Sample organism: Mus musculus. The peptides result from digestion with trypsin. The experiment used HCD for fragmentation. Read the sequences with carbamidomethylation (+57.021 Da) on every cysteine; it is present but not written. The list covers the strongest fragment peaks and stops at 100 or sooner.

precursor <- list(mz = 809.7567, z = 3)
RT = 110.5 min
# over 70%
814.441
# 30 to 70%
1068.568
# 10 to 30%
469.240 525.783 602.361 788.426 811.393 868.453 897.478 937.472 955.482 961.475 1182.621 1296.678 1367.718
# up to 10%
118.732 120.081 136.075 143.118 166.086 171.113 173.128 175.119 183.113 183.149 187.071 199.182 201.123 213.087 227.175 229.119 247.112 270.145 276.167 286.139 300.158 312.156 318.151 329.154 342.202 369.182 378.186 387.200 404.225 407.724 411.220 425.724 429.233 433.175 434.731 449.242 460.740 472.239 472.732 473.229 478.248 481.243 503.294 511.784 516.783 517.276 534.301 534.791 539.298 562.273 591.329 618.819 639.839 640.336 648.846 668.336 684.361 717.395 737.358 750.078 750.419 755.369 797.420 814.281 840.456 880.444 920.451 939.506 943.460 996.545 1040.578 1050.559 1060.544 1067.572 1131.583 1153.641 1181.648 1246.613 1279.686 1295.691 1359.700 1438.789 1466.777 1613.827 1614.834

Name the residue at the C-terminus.
That is arginine (R).

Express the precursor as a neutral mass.
Multiplying (m/z − 1.00728) by 3 gives a neutral mass of 2426.248 Da.

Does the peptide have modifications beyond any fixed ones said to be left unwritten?
Yes - oxidation on M15.

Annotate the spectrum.
175.119 is y1 +R, 276.167 is y2 +T, 404.225 is y3 +Q, 503.294 is y4 +V, 602.361 is y5 +V, 717.395 is y6 +D, 814.441 is y7 +P, 407.724 is y7++, 961.475 is y8 +M(ox), 481.243 is y8++, 1060.544 is y9 +V, 1131.583 is y10 +A, 1246.613 is y11 +D, 1359.700 is y12 +I, 329.154 is b3 +DGR, 539.298 is b5 +PI, 668.336 is b6 +E, 755.369 is b7 +S, 378.186 is b7++, 868.453 is b8 +L, 434.731 is b8++, 955.482 is b9 +S, 478.248 is b9++, 1068.568 is b10 +L, 534.791 is b10++, 1181.648 is b11 +I, 591.329 is b11++, 1296.678 is b12 +D, 648.846 is b12++, 1367.718 is b13 +A, 684.361 is b13++, 1466.777 is b14 +V, 1613.827 is b15 +M(ox), 387.200 is y3-NH3, 797.420 is y7-NH3, 897.478 is y8-CH4SO, 943.460 is y8-H2O, 449.242 is y8-CH4SO++, 472.239 is y8-H2O++, 472.732 is y8-NH3++, 996.545 is y9-CH4SO, 1295.691 is y12-CH4SO, 737.358 is b7-H2O, 369.182 is b7-H2O++, 425.724 is b8-H2O++, 937.472 is b9-H2O, 469.240 is b9-H2O++, 1050.559 is b10-H2O, 525.783 is b10-H2O++, 639.839 is b12-H2O++, 640.336 is b12-NH3++, 840.456 is a8, 1040.578 is a10, 1438.789 is a14, 788.426 is parent-CH4SO+++, 143.118 is int AV-CO, 171.113 is int AV, 173.128 is int SL-CO, 183.113 is int SL-H2O, 187.071 is int DA, 199.182 is int LI-CO, 201.123 is int SL, 213.087 is int PD, 227.175 is int LI, 229.119 is int ID, 247.112 is int VM(ox), 286.139 is int DAV, 300.158 is int IDA, 312.156 is int PDV, 318.151 is int AVM(ox), 342.202 is int LID, 429.233 is int SLID, 433.175 is int DAVM(ox), 473.229 is y8-NH3++ isotope, 1614.834 is b15 isotope

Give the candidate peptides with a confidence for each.
DGRPIESLSLIDAVM(ox)PDVVQTR (high, 99%)

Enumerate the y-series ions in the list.
y1, y2, y3, y4, y5, y6, y7, y8, y9, y10, y11 and y12.